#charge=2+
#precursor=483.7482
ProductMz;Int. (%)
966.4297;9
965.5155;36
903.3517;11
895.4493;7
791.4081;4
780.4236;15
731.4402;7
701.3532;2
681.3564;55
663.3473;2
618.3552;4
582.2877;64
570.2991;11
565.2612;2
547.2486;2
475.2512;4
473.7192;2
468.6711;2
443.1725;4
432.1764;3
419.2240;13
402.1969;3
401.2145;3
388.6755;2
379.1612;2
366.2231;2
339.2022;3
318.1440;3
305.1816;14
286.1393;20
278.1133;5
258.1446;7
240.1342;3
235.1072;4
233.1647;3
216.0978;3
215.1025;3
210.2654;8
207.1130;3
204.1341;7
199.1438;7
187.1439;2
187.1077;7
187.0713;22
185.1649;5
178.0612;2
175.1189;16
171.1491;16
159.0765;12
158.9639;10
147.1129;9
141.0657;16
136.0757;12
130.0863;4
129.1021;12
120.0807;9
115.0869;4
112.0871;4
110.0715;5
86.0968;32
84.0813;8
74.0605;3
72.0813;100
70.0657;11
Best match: ADVVYNTGK
ID confidence: almost certain
Mods: none; Formula: C42H67N11O15; Precursor error: +0.0 ppm; Matched intensity: 64%; Protein match: Dihydroxy-acid dehydratase (ilvD, A0A2K5ARQ3); Protein's organism: Candidatus Nitrosocaldus; Measured neutral mass: 965.482 Da
What each peak is: 72.0813 [imm. V] | 74.0605 [imm. T] | 84.0813 [imm. K-NH3] | 129.1021 [y1-H2O] | 130.0863 [y1-NH3] | 136.0757 [imm. Y] | 147.1129 [y1] | 159.0765 [a2] | 171.1491 [internal VV-CO] | 187.0713 [b2] | 187.1077 [y2-NH3] | 199.1438 [internal VV] | 204.1341 [y2] | 215.1025 [internal DV] | 216.0978 [internal NT] | 258.1446 [a3] | 278.1133 [internal YN] | 286.1393 [b3] | 305.1816 [y3] | 379.1612 [internal YNT] | 401.2145 [y4-H2O] | 402.1969 [y4-NH3] | 419.2240 [y4] | 565.2612 [y5-NH3] | 582.2877 [y5] | 663.3473 [y6-H2O] | 681.3564 [y6] | 780.4236 [y7] | 895.4493 [y8]

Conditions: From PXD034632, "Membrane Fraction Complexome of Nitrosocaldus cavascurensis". The sample was prepared from Candidatus Nitrosocaldus cavascurensis. Sample details: material: cell membrane fraction; medium: freshwater medium with 1 mM ammonium chloride and 1 mM pyruvate; setting: bioreactor batch culture at 68 °C, pH 7.0; extract: n-dodecyl-beta-D-maltoside solubilized membrane proteins, blue-native PAGE gel bands. The protease here was trypsin. The spectra were recorded on Q Exactive HF. Multiply charged fragments may be listed at their singly charged m/z, since the data were charge-deconvoluted.